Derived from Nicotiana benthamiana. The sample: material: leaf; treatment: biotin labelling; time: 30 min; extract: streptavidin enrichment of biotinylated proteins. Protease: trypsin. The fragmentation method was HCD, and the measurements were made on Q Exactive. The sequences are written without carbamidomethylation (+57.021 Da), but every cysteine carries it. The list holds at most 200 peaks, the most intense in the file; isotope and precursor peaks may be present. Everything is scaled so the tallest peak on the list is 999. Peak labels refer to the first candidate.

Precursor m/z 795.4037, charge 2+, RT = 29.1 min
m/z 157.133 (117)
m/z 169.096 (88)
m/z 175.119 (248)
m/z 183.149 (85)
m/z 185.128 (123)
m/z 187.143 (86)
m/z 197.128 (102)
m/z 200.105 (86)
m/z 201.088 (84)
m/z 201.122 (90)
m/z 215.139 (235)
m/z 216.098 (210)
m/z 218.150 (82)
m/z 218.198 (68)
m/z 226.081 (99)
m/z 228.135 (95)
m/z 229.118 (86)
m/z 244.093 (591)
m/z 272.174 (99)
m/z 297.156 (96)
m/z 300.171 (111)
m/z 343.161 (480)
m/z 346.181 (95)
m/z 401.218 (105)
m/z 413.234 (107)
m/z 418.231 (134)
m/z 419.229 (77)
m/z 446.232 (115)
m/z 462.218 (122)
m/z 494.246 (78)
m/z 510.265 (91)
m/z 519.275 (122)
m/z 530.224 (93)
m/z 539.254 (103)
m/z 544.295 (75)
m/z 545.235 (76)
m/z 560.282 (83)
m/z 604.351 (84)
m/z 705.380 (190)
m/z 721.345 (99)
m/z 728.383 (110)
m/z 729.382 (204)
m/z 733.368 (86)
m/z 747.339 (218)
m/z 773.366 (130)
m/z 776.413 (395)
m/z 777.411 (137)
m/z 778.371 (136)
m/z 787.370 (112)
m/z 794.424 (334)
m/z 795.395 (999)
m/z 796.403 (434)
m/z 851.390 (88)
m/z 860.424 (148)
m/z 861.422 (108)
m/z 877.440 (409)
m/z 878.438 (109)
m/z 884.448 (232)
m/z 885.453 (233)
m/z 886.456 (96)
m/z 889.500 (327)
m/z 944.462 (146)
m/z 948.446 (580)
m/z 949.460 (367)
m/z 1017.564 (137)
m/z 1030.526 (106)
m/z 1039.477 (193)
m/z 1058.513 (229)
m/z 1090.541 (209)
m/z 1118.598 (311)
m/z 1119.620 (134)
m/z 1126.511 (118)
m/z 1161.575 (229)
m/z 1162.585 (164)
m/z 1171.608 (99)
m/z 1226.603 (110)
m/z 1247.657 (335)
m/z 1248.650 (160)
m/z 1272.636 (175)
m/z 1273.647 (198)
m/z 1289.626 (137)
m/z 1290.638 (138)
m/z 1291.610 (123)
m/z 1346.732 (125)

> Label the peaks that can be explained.
y2-NH3 = 201.12 | a2 = 216.10 | y2 = 218.15 | b2-H2O = 226.08 | b2 = 244.09 | b3 = 343.16 | y4 = 418.23 | y5 = 519.28 | y7 = 705.38 | y14-H2O++ = 729.38 | y8 = 776.41 | y8 isotope = 777.41 | y9 = 889.50 | y10 = 1017.56 | y11 = 1118.60 | y12 = 1247.66 | y12 isotope = 1248.65 | y13 = 1346.73

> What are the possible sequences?
NEVETQIASVTEAAK
ID confidence: near certain, 99%
Alternative assignments: none
Another precursor seems to contribute: TLEVDAVIGADGANSR [z=2] - y1 = 175.12 | b2 = 215.14 | b7 = 728.38 | y8 = 747.34 | y9 = 860.42 | y11 = 1030.53